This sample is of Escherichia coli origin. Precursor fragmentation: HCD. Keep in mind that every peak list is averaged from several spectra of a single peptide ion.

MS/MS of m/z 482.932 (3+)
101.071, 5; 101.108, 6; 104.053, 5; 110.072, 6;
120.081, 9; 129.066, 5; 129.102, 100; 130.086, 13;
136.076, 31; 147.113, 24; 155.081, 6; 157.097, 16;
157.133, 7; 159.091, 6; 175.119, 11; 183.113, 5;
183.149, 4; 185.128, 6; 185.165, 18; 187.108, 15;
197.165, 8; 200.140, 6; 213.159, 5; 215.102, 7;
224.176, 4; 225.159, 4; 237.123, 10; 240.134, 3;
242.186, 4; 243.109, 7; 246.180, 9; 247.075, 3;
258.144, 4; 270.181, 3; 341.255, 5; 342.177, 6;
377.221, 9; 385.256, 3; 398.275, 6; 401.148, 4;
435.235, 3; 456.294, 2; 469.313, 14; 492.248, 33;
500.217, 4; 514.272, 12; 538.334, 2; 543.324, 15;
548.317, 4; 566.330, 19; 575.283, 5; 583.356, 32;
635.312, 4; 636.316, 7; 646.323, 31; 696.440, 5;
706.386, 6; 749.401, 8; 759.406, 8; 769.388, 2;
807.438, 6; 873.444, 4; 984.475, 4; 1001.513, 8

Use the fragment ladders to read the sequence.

The 3+ precursor at m/z 482.932 corresponds to a neutral mass of 1445.774 Da.

The y series is read from the C-terminus and starts from water plus a proton (19.018):
y1 147.113: +128.095 = K
y2 246.180: +99.067 = V
y3 377.221: +131.041 = M
y4 492.248: +115.027 = D
From: last y ion; to: whole peptide (MH+); difference: 954.53 = a stretch that the mass alone does not identify

Here is the b series, read from the N-terminus and starting from a proton (1.007):
b2 242.186: +241.179 = a mass that would fit K + L/I
b3 341.255: +99.069 = V
b4 398.275: +57.020 = G
b5 469.313: +71.038 = A
b6 583.356: +114.043 = N
b7 696.440: +113.084 = L/I

Given the precursor mass, the b ion at 696.440 and the y ion at 492.248 break bonds that are 259.10 apart: a mass that would fit C + R, or M + Q

Sequence with mass gaps: [241.179]VGANL[259.10]DMVK. L is written for L/I.

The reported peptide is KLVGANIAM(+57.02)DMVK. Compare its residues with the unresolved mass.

Gap 241.179 -> KL (241.179)
Gap 259.10 -> AM(+57.02) (259.099)
Total: 1445.773 Da calculated, 1445.774 Da from the precursor.

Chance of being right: 98%
Identified fragments:
a1: 101.108
immonium M: 104.053
y1-H2O: 129.102
y1-NH3: 130.086
y1: 147.113
b2-H2O: 224.176
b2-NH3: 225.159
b2: 242.186
int(GAN): 243.109
y2: 246.180
int(LVG): 270.181
b3: 341.255
int(VGAN): 342.177
y3: 377.221
b4: 398.275
b5: 469.313
y4: 492.248
b6-NH3: 566.330
b6: 583.356
b7: 696.440